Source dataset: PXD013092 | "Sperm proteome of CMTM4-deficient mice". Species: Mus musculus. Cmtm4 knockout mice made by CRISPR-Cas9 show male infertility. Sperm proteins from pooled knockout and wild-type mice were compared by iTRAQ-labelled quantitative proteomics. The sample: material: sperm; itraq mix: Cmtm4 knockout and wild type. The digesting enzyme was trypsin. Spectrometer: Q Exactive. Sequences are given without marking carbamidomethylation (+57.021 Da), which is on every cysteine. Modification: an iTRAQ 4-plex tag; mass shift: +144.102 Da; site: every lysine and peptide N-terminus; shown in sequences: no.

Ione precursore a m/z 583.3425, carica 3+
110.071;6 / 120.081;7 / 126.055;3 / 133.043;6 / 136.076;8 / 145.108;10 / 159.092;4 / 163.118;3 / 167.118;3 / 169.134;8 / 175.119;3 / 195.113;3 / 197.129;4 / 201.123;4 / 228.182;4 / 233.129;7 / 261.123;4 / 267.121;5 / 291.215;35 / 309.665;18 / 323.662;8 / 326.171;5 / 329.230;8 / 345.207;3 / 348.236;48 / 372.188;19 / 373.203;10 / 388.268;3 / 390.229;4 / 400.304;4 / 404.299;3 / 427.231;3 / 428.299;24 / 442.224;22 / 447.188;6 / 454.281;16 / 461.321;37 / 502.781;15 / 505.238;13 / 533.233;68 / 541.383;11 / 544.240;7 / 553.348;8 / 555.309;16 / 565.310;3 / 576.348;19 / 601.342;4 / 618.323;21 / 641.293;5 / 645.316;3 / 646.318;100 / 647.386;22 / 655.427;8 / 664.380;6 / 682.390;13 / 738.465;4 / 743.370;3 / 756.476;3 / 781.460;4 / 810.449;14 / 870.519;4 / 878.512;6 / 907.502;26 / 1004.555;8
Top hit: ALVINTNPVEVYK
Estimated confidence: 0.99
PTMs: only the fixed ones
Formula: C75[13C]6H134N18[15N]2O22
Bond coverage: 11 of 12
Source protein: Ras GTPase-activating-like protein IQGAP2 (Iqgap2, Q3UQ44)
Protein positions: 997-1009
Protein's organism: Mus musculus
Neutral mass: 1747.006 Da
Stretches of unproven order: A1-L2
Labelled peaks:
110.071;6 [unknown] / 120.081;7 [unknown] / 126.055;3 [unknown] / 133.043;6 [unknown] / 136.076;8 [immonium Y] / 145.108;10 [cleaved tag] / 159.092;4 [unknown] / 163.118;3 [unknown] / 167.118;3 [unknown] / 169.134;8 [unknown] / 175.119;3 [unknown] / 195.113;3 [unknown] / 197.129;4 [unknown] / 201.123;4 [unknown] / 228.182;4 [unknown] / 233.129;7 [unknown] / 261.123;4 [unknown] / 267.121;5 [unknown] / 291.215;35 [y1] / 309.665;18 [unknown] / 323.662;8 [unknown] / 326.171;5 [internal PVE] / 329.230;8 [b2] / 345.207;3 [unknown] / 348.236;48 [unknown] / 372.188;19 [unknown] / 373.203;10 [unknown] / 388.268;3 [unknown] / 390.229;4 [unknown] / 400.304;4 [a3] / 404.299;3 [unknown] / 427.231;3 [unknown] / 428.299;24 [b3] / 442.224;22 [unknown] / 447.188;6 [unknown] / 454.281;16 [y2] / 461.321;37 [unknown] / 502.781;15 [unknown] / 505.238;13 [unknown] / 533.233;68 [unknown] / 541.383;11 [b4] / 544.240;7 [unknown] / 553.348;8 [y3] / 555.309;16 [unknown] / 565.310;3 [unknown] / 576.348;19 [unknown] / 601.342;4 [unknown] / 618.323;21 [unknown] / 641.293;5 [unknown] / 645.316;3 [unknown] / 646.318;100 [unknown] / 647.386;22 [unknown] / 655.427;8 [b5] / 664.380;6 [y4-H2O] / 682.390;13 [y4] / 738.465;4 [b6-H2O] / 743.370;3 [unknown] / 756.476;3 [b6] / 781.460;4 [y5] / 810.449;14 [unknown] / 870.519;4 [b7] / 878.512;6 [y6] / 907.502;26 [unknown] / 1004.555;8 [unknown]